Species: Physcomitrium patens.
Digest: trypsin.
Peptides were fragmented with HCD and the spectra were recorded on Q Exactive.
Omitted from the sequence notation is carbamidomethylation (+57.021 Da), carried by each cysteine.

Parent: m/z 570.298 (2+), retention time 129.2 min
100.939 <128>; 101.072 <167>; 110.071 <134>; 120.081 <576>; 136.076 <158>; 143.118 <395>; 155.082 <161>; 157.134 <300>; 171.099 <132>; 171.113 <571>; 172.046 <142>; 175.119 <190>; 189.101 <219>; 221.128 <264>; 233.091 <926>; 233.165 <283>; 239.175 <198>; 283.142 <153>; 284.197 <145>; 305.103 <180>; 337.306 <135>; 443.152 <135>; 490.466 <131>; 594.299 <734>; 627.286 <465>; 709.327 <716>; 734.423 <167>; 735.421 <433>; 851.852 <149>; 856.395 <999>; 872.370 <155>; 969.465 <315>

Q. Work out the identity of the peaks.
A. 856.395 -> y7, 594.299 -> y5, 709.327 -> y6, 120.081 -> immonium F, 171.113 -> b2, 143.118 -> a2, 175.119 -> y1, 101.072 -> immonium Q, 284.197 -> b3

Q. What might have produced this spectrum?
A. VAIFDGSFQR (almost certain)

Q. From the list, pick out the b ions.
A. b2 and b3.

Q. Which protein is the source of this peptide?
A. protein disulfide-isomerase (LOC112294961, A9RDR2), residues 260 to 269.

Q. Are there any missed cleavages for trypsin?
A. None present.